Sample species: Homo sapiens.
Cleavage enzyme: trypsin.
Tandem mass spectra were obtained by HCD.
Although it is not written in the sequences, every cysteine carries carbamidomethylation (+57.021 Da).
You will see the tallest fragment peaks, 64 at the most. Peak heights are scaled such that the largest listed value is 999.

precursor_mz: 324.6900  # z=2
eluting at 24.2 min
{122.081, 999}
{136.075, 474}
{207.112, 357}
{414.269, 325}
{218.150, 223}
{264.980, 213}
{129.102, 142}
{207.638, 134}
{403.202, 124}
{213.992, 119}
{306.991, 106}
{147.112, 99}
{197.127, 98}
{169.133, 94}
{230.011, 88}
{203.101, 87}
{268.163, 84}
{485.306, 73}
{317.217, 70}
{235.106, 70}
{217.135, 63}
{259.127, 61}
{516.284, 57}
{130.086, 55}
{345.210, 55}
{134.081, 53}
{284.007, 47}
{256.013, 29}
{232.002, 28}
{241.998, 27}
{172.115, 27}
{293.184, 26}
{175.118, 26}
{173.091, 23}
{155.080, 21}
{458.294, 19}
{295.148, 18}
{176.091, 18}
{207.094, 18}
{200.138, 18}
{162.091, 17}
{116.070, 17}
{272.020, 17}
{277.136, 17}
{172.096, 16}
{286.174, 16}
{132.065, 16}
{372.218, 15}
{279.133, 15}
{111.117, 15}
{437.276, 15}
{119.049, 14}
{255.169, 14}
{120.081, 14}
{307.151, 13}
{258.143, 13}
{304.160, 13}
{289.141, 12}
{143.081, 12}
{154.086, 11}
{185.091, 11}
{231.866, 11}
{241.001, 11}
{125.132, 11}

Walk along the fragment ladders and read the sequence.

Taking the precursor at m/z 324.6900 with its charge of 2+, we get a neutral mass of 647.365 Da.

y series (read from the C-terminus; start 19.018, water plus a proton):
y1 147.112: +128.094 = K
y2 218.150: +71.038 = A
y3 317.217: +99.067 = V
y4 414.269: +97.052 = P
y5 485.306: +71.037 = A
End of the y ladder to MH+: 163.07 = Y

The peptide comes out as YAPVAK, calculated mass 647.364 Da.

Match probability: 0.99
Assignments: 129.102 (y1-H2O+), 130.086 (y1-NH3+), 136.075 (imm. Y), 147.112 (y1+), 200.138 (y2-H2O+), 207.112 (a2+), 207.638 (y4++), 218.150 (y2+), 235.106 (b2+), 268.163 (internal APV), 304.160 (a3+), 317.217 (y3+), 414.269 (y4+), 485.306 (y5+)